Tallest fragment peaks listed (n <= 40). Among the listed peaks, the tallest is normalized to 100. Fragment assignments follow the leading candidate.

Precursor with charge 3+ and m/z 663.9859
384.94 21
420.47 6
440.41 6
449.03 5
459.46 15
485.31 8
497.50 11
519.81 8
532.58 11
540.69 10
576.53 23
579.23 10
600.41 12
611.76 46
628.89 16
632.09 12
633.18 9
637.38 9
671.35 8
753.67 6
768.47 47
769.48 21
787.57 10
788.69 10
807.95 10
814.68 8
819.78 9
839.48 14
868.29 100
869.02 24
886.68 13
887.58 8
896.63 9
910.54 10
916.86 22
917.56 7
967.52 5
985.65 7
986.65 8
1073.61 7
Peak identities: y_3 +YFR 485.31, y_4 +D 600.41, y_5 +A 671.35, y_6 +P 768.47, y_6++ 384.94, y_7 +A 839.48, y_7++ 420.47, y_8 +A 910.54, y_9 +Y 1073.61, y_14++ 819.78, y_15++ +P 868.29, y_15+++ 579.23, y_16++ +P 916.86, b_8 917.56, b_8++ 459.46, b_10++ +YA 576.53, b_14++ 753.67, b_11++ or y_16+++ 611.76, y_6 iso1 769.48
First choice: (+57.02)-TPPGLQHEYAAPADYFR (0.75) / TPPGLQH(+57.02)EYAAPADYFR (0.05)
Observed mass: 1988.936 Da

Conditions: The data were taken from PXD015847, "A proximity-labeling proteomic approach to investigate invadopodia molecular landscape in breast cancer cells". The sample was obtained from Homo sapiens. The sample: strain: MDA-MB-231; material: cells; extract: avidin pulldown of biotinylated proteins. For digestion, trypsin was used. The instrument used was LTQ Orbitrap Velos. Low-resolution MS/MS; allow 0.5 m/z on fragment masses.